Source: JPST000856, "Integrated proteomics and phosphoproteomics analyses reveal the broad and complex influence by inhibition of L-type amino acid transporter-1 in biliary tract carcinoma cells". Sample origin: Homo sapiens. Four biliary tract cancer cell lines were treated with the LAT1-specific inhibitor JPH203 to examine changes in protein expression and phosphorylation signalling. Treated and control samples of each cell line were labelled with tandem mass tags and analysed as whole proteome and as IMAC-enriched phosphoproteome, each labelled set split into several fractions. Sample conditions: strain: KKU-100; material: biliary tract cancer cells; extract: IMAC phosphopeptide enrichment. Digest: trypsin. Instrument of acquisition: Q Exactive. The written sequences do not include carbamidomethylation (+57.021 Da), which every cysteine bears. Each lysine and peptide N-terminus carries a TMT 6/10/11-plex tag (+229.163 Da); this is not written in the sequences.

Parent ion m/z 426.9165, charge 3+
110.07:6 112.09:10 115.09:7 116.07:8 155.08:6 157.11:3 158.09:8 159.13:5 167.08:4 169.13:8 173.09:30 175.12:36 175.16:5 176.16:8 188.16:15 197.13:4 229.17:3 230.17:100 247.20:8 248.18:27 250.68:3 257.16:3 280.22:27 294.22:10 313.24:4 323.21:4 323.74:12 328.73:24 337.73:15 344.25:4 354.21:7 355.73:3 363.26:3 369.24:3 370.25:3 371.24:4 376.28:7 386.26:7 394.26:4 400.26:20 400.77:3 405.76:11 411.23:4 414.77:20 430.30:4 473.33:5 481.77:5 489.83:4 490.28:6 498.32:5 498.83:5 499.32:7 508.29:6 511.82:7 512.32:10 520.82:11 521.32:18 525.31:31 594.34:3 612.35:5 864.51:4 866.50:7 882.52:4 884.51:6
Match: KS[Phospho]PGPVR
How sure: very strong, 99%
Lower-ranked matches: none
Precursor error: +1.1 ppm | Intensity explained: 40% | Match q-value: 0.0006 | Neutral mass: 1277.728 Da | Residues whose order the peaks leave open: P3-G4, P5-V6
What each peak is: 112.09 (imm R-NH3); 157.11 (y1-H2O); 158.09 (y1-NH3); 175.12 (y1); 230.17 (intact tag); 257.16 (y2-NH3); 294.22 (b1^2); 328.73 (b2-H3PO4^2); 354.21 (y3-NH3); 371.24 (y3); 394.26 (precursor-H3PO4^3); 405.76 (b4-H3PO4^2); 411.23 (y4-NH3); 508.29 (y5-NH3); 525.31 (y5); 594.34 (y6-H3PO4)